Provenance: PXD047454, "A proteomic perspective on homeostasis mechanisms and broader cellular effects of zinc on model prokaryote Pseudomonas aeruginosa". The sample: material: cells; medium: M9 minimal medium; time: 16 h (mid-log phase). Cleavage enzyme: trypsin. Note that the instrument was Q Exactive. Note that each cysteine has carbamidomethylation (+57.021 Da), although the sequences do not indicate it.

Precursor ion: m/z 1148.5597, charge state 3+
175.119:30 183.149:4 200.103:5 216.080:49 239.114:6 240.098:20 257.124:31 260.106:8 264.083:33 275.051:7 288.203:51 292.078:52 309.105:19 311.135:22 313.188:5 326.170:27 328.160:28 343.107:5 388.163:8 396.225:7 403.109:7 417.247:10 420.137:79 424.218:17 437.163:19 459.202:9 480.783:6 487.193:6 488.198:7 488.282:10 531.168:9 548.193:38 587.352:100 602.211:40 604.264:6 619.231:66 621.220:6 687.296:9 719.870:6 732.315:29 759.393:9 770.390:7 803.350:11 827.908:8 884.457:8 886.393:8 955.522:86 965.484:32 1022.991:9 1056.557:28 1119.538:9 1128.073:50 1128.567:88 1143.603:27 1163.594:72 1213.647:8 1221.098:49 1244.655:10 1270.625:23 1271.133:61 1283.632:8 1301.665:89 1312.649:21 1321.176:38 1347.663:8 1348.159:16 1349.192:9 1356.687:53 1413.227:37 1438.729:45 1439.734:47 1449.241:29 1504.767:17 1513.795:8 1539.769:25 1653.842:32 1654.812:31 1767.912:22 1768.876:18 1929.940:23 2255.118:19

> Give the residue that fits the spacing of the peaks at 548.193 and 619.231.
A difference of 71.038 is observed; it matches alanine (A), residue mass 71.037.

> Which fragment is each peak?
y(1) = 175.119 | y(2) = 288.203 | y(3) = 417.247 | y(4) = 488.282 | y(5) = 587.352 | y(7) = 759.393 | y(9) = 955.522 | y(10) = 1056.557 | y(11) = 1143.603 | y(12) = 1244.655 | y(13) = 1301.665 | y(14) = 1438.729 | y(14)²⁺ = 719.870 | y(15) = 1539.769 | y(15)²⁺ = 770.390 | y(16) = 1653.842 | y(18) = 1929.940 | y(18)²⁺ = 965.484 | y(19)²⁺ = 1022.991 | y(21) = 2255.118 | y(21)²⁺ = 1128.073 | y(22)²⁺ = 1163.594 | y(23)²⁺ = 1221.098 | y(24)²⁺ = 1270.625 | y(25)²⁺ = 1321.176 | y(26)²⁺ = 1356.687 | y(27)²⁺ = 1413.227 | b(2) = 292.078 | b(3) = 420.137 | b(4) = 548.193 | b(5) = 619.231 | b(6) = 732.315 | b(7) = 803.350 | y(21)-NH3²⁺ = 1119.538 | y(25)-NH3²⁺ = 1312.649 | y(26)-H2O²⁺ = 1347.663 | y(26)-NH3²⁺ = 1348.159 | y(28)-H2O²⁺ = 1439.734 | b(3)-NH3 = 403.109 | b(4)-NH3 = 531.168 | b(5)-NH3 = 602.211 | b(8)-H2O = 886.393 | a(2) = 264.083 | internal QA = 200.103 | internal TH = 239.114 | internal QQ = 257.124 | internal MQ = 260.106 | internal QAL = 313.188 | internal PID = 326.170 | internal QQA = 328.160 | internal MQQ = 388.163 | internal MQQA = 459.202 | y(21)²⁺ M+1 = 1128.567 | y(24)²⁺ M+1 = 1271.133

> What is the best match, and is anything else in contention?
CMQQALATVDAPIDYLNTHGTSTPVGDVAEIR (confident)

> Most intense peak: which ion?
mz=587.352; ion=y(5); description=the last 5 residues (VAEIR), charge 1+

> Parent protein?
3-oxoacyl-[acyl-carrier-protein] synthase 1 (fabB, Q02K94), residues 278 to 309.